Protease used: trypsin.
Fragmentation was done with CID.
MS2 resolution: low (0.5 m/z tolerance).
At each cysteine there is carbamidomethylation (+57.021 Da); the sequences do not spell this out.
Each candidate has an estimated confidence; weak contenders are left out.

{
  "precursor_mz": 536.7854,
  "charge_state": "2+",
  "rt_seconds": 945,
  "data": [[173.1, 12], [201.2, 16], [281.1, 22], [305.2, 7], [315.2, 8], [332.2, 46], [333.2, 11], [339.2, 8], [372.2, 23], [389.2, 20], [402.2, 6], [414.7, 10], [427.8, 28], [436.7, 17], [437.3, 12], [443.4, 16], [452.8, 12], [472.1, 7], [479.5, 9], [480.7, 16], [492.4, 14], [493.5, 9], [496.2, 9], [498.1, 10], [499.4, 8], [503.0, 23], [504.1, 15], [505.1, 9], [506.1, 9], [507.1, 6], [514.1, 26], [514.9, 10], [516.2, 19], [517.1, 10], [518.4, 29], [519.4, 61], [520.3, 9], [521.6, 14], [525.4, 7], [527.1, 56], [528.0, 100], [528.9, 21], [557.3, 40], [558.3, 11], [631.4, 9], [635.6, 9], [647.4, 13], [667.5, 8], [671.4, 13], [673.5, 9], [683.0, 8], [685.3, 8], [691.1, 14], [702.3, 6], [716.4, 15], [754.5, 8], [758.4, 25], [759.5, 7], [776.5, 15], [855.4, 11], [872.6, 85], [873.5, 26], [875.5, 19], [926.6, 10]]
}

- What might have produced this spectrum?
  * SLNSNPELAK (99%)

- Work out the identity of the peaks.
  557.3 [y5], 671.4 [y6], 758.4 [y7], 872.6 [y8], 436.7 [y8^2], 201.2 [b2], 315.2 [b3], 402.2 [b4], 516.2 [b5], 855.4 [b8], 926.6 [b9], 173.1 [a2], 528.0 [precursor-H2O^2], 558.3 [y5 iso1], 759.5 [y7 iso1], 873.5 [y8 iso1]

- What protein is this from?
  Ribose-phosphate pyrophosphokinase (prs, P14193), residues 14 to 23.

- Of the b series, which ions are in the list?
  b2, b3, b4, b5, b8 and b9.